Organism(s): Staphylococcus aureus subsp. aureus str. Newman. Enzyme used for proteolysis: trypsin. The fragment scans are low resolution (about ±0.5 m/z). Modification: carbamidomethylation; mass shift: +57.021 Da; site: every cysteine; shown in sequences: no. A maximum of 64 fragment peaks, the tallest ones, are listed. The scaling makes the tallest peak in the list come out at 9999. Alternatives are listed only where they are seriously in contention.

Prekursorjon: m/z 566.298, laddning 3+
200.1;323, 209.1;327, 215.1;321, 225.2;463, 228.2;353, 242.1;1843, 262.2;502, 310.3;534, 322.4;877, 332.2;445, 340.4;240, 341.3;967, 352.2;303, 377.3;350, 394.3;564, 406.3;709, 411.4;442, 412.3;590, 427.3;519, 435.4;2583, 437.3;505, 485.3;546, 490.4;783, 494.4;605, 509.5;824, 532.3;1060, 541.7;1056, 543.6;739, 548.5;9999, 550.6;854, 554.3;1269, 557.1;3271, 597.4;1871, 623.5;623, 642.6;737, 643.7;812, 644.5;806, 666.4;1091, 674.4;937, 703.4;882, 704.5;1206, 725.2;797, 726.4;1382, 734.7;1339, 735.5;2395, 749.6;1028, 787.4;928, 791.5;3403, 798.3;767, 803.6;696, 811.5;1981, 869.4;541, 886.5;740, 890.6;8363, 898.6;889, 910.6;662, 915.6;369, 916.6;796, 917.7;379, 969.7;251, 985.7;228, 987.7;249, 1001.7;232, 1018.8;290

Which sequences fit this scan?
NISNNMLVTIDAAQGK[Label:13C(6)15N(2)]
Estimated confidence: 0.99

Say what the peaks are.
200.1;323 a2, 209.1;327 ?, 215.1;321 ?, 225.2;463 ?, 228.2;353 b2, 242.1;1843 ?, 262.2;502 ?, 310.3;534 ?, 322.4;877 y3-H2O, 332.2;445 ?, 340.4;240 y3, 341.3;967 ?, 352.2;303 ?, 377.3;350 ?, 394.3;564 ?, 406.3;709 y8²⁺, 411.4;442 ?, 412.3;590 b4-NH3, 427.3;519 ?, 435.4;2583 ?, 437.3;505 ?, 485.3;546 ?, 490.4;783 ?, 494.4;605 b9²⁺, 509.5;824 ?, 532.3;1060 ?, 541.7;1056 b10-H2O²⁺, 543.6;739 ?, 548.5;9999 ?, 550.6;854 ?, 554.3;1269 ?, 557.1;3271 ?, 597.4;1871 y6, 623.5;623 ?, 642.6;737 ?, 643.7;812 b12²⁺, 644.5;806 ?, 666.4;1091 ?, 674.4;937 b6, 703.4;882 ?, 704.5;1206 ?, 725.2;797 ?, 726.4;1382 ?, 734.7;1339 ?, 735.5;2395 y14²⁺, 749.6;1028 ?, 787.4;928 b7, 791.5;3403 y15²⁺, 798.3;767 ?, 803.6;696 ?, 811.5;1981 y8, 869.4;541 ?, 886.5;740 b8, 890.6;8363 ?, 898.6;889 ?, 910.6;662 y9, 915.6;369 ?, 916.6;796 ?, 917.7;379 ?, 969.7;251 ?, 985.7;228 ?, 987.7;249 b9, 1001.7;232 ?, 1018.8;290 ?

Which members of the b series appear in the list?
b2, b6, b7, b8, b9 and b12.